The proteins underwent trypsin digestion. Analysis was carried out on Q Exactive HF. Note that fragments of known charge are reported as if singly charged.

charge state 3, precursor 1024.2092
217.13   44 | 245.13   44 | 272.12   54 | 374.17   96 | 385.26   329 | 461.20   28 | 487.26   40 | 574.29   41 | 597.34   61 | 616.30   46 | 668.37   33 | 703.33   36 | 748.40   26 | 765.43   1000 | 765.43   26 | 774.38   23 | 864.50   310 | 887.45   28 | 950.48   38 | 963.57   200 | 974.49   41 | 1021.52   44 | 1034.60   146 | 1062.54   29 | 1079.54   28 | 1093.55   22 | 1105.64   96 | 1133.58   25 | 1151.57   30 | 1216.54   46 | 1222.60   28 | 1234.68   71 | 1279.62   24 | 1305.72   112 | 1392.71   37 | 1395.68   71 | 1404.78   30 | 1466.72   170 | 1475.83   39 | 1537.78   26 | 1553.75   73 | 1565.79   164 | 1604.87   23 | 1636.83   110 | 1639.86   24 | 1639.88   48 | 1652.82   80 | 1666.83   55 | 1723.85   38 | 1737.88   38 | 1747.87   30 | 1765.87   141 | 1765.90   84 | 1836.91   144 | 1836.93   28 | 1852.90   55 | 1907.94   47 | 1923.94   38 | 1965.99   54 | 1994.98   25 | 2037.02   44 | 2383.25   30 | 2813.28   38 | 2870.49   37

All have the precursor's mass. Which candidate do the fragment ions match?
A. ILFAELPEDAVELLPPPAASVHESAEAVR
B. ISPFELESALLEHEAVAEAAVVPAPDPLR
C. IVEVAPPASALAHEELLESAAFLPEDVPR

B. Counting the matched b and y ions gives 1 for A, 21 for B and 1 for C.

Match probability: 0.98
Interpreted peaks: y3 = 385.26 | y5 = 597.34 | y6 = 668.37 | y7 = 765.43 | y8 = 864.50 | y9 = 963.57 | y10 = 1034.60 | y11 = 1105.64 | y12 = 1234.68 | y13 = 1305.72 | y14 = 1404.78 | y15 = 1475.83 | y16 = 1604.87 | y27 = 2870.49 | b5 = 574.29 | b9 = 974.49 | b15 = 1666.83 | b16 = 1765.90 | b17 = 1836.93 | b18 = 1965.99 | b19 = 2037.02 | y7-17 = 748.40 | int PF-28 = 217.13 | int PF = 245.13 | int AEA = 272.12 | int PFE = 374.17 | int SPFE = 461.20 | int PFEL = 487.26 | int PFELE = 616.30 | int PFELES = 703.33